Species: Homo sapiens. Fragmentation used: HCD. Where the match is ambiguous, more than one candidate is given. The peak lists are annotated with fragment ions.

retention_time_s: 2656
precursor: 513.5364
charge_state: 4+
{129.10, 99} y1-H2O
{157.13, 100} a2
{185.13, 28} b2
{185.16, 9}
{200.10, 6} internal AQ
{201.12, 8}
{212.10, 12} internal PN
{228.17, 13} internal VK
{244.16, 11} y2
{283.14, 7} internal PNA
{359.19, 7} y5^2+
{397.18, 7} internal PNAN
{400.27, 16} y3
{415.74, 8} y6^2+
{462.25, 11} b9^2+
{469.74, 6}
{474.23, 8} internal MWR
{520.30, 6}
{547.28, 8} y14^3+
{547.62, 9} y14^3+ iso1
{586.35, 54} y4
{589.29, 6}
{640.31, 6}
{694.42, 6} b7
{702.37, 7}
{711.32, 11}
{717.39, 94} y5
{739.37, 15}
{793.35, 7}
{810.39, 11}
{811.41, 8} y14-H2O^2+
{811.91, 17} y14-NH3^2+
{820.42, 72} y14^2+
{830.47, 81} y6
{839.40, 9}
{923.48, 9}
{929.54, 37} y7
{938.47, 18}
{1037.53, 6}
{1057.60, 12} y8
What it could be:
1. ALVKPNANDAQVLMWRPK - 99%
Precursor error: +0.9 ppm
Bonds covered: 11 of 17
Order taken from the database: A1-L2, V3-K4, P5-A7, N8-D9, P17-K18